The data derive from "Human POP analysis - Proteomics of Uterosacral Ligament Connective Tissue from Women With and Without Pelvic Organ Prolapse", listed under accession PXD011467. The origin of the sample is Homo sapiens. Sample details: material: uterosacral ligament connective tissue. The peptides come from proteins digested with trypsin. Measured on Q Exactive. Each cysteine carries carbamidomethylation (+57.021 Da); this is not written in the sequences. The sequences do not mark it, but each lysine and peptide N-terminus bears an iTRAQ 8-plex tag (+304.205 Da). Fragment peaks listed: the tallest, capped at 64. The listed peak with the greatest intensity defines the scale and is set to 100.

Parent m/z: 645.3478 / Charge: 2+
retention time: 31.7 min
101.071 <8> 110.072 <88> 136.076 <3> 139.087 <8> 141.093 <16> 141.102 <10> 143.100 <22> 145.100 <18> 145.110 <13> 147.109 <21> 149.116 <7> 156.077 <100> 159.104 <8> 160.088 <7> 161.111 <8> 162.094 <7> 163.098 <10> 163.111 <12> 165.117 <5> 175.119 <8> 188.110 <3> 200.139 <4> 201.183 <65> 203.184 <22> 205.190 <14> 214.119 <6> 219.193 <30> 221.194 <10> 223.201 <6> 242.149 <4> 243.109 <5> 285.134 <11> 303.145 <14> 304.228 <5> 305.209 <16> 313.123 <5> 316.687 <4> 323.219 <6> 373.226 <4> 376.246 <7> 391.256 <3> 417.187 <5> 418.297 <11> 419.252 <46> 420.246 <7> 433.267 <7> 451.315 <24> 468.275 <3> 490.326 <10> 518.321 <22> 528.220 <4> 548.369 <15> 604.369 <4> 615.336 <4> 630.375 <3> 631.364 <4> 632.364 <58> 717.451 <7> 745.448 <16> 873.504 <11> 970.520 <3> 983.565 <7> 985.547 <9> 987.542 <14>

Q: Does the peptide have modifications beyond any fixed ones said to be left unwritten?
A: None to report.

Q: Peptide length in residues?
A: 8 residues.

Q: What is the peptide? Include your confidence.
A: NVNIQNFH
Certainty: 99%
Other candidates: none in contention

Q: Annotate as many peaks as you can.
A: [(101.071, "Q immonium"), (110.072, "H immonium"), (156.077, "y1"), (214.119, "int(VN)"), (242.149, "int(IQ)"), (243.109, "int(QN)"), (285.134, "y2-H2O"), (303.145, "y2"), (305.209, "cleaved tag"), (391.256, "a1"), (417.187, "y3"), (419.252, "b1"), (490.326, "a2"), (518.321, "b2"), (528.220, "y4-NH3"), (604.369, "a3"), (615.336, "b3-NH3"), (632.364, "b3"), (717.451, "a4"), (745.448, "b4"), (873.504, "b5"), (970.520, "b6-NH3"), (987.542, "b6")]

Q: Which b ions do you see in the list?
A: b1, b2, b3, b4, b5 and b6.

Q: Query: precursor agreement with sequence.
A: Calculation gives m/z 645.3488, hence an error of -1.6 ppm.

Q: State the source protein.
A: Alpha-actinin-1 (ACTN1, P12814), residues 163 to 170 (not unique: other genes encoding it, 1).

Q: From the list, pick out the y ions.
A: y1, y2 and y3.